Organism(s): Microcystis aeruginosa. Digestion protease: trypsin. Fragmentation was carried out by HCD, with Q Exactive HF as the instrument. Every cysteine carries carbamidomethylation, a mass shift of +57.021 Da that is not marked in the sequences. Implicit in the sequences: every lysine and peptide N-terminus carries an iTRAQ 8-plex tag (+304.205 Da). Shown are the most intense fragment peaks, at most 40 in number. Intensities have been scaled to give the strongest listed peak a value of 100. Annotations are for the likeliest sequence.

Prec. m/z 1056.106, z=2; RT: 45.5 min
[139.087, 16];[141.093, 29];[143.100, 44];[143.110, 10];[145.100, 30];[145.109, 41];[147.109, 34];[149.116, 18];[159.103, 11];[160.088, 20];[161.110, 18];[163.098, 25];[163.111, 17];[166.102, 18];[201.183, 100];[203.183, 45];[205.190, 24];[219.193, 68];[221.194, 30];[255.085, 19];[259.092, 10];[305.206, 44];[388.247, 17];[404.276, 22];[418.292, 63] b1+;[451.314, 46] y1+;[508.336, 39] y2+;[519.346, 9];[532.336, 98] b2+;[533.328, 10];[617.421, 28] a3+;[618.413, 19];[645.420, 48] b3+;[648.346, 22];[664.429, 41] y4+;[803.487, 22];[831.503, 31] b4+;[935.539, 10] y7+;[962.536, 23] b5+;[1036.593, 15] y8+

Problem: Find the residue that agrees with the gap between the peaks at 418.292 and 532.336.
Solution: For a gap of 114.044, the match is asparagine (N), with residue mass 114.043.

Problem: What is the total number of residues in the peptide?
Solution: Its length is 14 residues.

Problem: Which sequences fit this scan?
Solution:
* LNIWMLTGVN(deam)GVGK - very high, 98%

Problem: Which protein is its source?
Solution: Signal recognition particle receptor FtsY (ftsY, B0JNC6), residues 247 to 260.